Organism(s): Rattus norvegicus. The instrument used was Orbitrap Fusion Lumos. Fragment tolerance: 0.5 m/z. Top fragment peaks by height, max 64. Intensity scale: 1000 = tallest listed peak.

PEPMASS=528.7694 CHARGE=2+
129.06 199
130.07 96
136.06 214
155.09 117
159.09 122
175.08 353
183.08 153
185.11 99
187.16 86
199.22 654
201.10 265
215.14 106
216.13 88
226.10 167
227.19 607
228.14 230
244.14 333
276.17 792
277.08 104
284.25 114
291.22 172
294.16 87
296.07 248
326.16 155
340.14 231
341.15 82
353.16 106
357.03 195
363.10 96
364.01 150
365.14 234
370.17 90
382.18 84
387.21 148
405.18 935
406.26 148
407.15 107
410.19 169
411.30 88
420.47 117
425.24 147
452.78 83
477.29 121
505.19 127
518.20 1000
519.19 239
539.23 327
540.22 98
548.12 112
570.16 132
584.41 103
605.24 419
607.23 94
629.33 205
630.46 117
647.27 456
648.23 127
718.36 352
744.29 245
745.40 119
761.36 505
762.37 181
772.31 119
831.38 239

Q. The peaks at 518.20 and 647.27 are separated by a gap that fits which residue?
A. The observed gap, 129.07, agrees with the residue mass of glutamate (E), 129.04.

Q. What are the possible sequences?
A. {"(-nh3)-QALNEIETR": "99%"}

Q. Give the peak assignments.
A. y1 = 175.08, y2 = 276.17, y3 = 405.18, y4 = 518.20, y5 = 647.27, y6 = 761.36, b2 = 183.08, b3 = 296.07, b4 = 410.19, b5 = 539.23, y3-18 = 387.21, y5-18 = 629.33, y6-17 = 744.29, a2 = 155.09, y3 13C = 406.26, y4 13C = 519.19, b5 13C = 540.22, y5 13C = 648.23, y6-17 13C = 745.40, y6 13C = 762.37

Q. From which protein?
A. Syntaxin-1B (Stx1b, P61265), residues 189 to 197.